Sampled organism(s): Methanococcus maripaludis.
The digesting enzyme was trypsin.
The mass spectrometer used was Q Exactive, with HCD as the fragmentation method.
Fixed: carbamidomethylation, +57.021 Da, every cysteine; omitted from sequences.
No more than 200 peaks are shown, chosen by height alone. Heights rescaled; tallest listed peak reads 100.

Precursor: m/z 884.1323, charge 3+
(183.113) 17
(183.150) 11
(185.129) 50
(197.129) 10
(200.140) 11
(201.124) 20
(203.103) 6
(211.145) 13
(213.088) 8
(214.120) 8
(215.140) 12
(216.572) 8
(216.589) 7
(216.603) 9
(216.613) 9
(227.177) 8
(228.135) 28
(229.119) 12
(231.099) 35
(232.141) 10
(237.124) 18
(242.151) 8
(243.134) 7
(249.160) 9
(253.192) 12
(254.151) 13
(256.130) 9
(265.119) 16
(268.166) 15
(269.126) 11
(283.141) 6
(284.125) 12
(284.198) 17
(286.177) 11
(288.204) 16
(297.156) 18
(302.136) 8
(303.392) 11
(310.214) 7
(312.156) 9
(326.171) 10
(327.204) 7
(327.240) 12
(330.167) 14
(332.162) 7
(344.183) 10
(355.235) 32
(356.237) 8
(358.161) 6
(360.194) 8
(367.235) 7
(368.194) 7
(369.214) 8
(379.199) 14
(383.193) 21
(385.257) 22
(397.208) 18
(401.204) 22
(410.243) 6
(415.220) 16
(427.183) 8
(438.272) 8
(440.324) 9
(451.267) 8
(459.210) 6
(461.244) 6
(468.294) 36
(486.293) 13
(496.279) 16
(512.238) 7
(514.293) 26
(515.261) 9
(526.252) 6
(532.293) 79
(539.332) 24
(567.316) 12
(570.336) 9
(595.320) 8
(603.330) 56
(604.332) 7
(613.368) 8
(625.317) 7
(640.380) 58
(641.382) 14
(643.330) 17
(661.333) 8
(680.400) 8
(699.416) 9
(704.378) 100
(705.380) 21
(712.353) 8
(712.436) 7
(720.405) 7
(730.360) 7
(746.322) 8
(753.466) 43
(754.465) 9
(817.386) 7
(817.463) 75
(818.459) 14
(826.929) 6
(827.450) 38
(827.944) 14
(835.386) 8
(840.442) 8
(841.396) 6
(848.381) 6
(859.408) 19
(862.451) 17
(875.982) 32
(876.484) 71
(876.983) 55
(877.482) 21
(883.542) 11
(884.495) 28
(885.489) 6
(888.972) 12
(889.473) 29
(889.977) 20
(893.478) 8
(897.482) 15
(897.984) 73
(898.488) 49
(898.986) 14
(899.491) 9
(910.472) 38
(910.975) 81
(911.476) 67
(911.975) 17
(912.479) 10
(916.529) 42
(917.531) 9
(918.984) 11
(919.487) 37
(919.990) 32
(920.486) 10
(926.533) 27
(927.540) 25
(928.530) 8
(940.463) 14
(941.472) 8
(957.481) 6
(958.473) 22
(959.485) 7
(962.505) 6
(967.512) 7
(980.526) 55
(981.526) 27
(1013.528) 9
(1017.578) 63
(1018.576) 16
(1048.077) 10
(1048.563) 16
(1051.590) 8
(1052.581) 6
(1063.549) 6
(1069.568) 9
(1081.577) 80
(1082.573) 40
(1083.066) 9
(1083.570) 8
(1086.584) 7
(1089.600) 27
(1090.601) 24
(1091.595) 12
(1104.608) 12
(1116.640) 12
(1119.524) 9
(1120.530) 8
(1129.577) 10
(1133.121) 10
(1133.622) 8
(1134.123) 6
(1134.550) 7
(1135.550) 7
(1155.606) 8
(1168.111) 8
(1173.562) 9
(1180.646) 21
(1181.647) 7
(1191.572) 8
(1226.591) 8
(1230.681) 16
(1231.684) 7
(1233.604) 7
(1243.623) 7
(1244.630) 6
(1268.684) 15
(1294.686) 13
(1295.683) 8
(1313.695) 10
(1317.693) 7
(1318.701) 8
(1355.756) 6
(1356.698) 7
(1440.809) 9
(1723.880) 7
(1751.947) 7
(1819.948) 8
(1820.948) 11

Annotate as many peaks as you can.
- 288.204: y2+
- 532.293: y4+
- 603.330: y5+
- 704.378: y6+
- 817.463: y7+
- 980.526: y8+
- 1081.577: y9+
- 1180.646: y10+
- 1294.686: y11+
- 185.129: b2+
- 286.177: b3+
- 415.220: b4+
- 514.293: b5+
- 643.330: b6+
- 730.360: b7+
- 859.408: b8+
- 958.473: b9+
- 1129.577: b10+
- 1243.623: b11+
- 1356.698: b12+
- 468.294: y4-CH4SO+
- 515.261: y4-NH3+
- 539.332: y5-CH4SO+
- 640.380: y6-CH4SO+
- 344.183: y6-NH3++
- 753.466: y7-CH4SO+
- 916.529: y8-CH4SO+
- 1017.578: y9-CH4SO+
- 1116.640: y10-CH4SO+
- 1230.681: y11-CH4SO+
- 268.166: b3-H2O+
- 397.208: b4-H2O+
- 496.279: b5-H2O+
- 625.317: b6-H2O+
- 712.353: b7-H2O+
- 841.396: b8-H2O+
- 940.463: b9-H2O+
- 1226.591: b11-NH3+
- 826.929: b15-H2O++
- 486.293: a5+
- 284.125: ATE-H2O internal
- 302.136: ATE internal
- 312.156: TEV-H2O internal
- 327.204: LNV internal
- 330.167: TEV internal
- 358.161: EVE internal
- 401.204: ATEV internal
- 459.210: TEVE internal
- 604.332: y5+ isotope
- 641.382: y6-CH4SO+ isotope
- 705.380: y6+ isotope
- 754.465: y7-CH4SO+ isotope
- 818.459: y7+ isotope
- 917.531: y8-CH4SO+ isotope
- 941.472: b9-H2O+ isotope
- 981.526: y8+ isotope
- 1018.576: y9-CH4SO+ isotope
- 1082.573: y9+ isotope
- 1083.570: y9+ 2nd isotope
- 1181.647: y10+ isotope
- 1231.684: y11-CH4SO+ isotope
- 1244.630: b11+ isotope
- 1295.683: y11+ isotope

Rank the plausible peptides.
  IATEVESEVK[Carbamyl]NLNVTYLTAPM[Oxidation]IR [very likely, 90%]

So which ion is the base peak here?
The signal at m/z 704.378 is annotated y6+: the last 6 residues (TAPMIR), charge 1+.

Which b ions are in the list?
b2, b3, b4, b5, b6, b7, b8, b9, b10, b11 and b12.

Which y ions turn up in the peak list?
y2, y4, y5, y6, y7, y8, y9, y10 and y11.